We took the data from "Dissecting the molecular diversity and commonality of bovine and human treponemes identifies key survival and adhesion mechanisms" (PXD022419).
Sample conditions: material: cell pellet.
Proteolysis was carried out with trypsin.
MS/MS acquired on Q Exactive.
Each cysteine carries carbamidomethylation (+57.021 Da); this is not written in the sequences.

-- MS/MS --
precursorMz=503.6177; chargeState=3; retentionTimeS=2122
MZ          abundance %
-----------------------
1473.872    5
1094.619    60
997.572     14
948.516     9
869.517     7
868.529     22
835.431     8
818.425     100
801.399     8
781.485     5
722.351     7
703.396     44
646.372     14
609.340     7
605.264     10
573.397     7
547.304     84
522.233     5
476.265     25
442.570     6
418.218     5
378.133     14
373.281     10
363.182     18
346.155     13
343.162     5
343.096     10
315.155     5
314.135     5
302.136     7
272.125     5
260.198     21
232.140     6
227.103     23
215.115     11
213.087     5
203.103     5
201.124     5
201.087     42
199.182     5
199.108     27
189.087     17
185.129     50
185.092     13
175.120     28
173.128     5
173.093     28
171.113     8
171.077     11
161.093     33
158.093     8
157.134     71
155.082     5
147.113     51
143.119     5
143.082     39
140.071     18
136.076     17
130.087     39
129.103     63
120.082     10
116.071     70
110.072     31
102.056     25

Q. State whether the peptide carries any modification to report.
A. Modifications to report: none.

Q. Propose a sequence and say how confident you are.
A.
* IAETPESAHTVLLK (99%)

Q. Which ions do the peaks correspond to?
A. a2 (157.134), y1-18 (129.103), y10 (1094.619), y1 (147.113), b2 (185.129), y1-17 (130.087), imm H (110.072), imm E (102.056), y8 (868.529), y2 (260.198), y9 (997.572), y3 (373.281), internal-AET (302.136), y5 (573.397), internal-PESAH (522.233), internal-PES (314.135)